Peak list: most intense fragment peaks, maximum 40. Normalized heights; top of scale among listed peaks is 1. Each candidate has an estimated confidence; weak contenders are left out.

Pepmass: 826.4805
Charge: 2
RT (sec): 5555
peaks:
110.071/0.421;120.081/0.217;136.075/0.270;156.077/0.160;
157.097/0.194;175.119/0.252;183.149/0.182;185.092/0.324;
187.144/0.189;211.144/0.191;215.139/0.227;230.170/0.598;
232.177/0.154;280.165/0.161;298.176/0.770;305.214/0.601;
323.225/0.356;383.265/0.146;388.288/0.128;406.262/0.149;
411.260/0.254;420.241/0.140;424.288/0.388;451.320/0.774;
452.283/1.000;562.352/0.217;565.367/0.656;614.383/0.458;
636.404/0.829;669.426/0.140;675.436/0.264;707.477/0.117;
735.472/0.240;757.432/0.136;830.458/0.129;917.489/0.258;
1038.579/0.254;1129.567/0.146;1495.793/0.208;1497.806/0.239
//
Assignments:
451.320 → y1
614.383 → y2
830.458 → y4
917.489 → y5
452.283 → b1
565.367 → b2
636.404 → b3
735.472 → b4
1038.579 → b7
424.288 → a1
707.477 → a4
120.081 → imm(F)
136.075 → imm(Y)
305.214 → whole tag
Sequence: (tmtpro)-FLAVSTDYK(tmtpro)
Confidence: confident, 99%
Modifications: a TMTpro tag on the N-terminus and a TMTpro tag on K9 | Monoisotopic mass: 1650.9478 Da | Explained intensity: 49% | Bonds covered: 7 of 8 | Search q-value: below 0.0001 | Residues the ladder does not order: T6-D7

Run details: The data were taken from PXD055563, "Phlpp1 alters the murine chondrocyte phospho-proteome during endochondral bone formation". This one is from Mus musculus. Conditions of this sample: material: chondrocytes; extract: total protein (unenriched); fraction: 06. Proteolysis was carried out with trypsin. Spectra were acquired on Orbitrap Fusion Lumos.